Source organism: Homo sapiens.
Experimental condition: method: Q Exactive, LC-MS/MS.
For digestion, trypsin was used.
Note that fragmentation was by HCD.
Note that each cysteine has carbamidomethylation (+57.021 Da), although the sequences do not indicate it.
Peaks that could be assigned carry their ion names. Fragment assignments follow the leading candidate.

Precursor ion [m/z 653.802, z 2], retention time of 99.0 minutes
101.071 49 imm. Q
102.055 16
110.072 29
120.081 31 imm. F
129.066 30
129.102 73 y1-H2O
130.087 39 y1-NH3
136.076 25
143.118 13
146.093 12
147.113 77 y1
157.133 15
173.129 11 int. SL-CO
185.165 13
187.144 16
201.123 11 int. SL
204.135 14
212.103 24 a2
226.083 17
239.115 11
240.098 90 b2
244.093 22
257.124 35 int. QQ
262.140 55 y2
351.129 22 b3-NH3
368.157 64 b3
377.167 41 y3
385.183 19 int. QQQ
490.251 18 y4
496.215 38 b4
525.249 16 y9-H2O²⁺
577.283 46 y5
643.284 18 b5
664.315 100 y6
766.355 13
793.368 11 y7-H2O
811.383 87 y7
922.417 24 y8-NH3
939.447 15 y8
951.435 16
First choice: [Gln->pyro-Glu]-QQQQFSSLDDK [0.99]
PTMs: cyclisation to pyroglutamate on the N-terminus | Formula: C55H83N15O22 | Calculated monoisotopic mass: 1305.5837 Da | Cleavages seen: 9 of 10 | Protein's organism: Homo sapiens | Precursor neutral mass: 1305.589 Da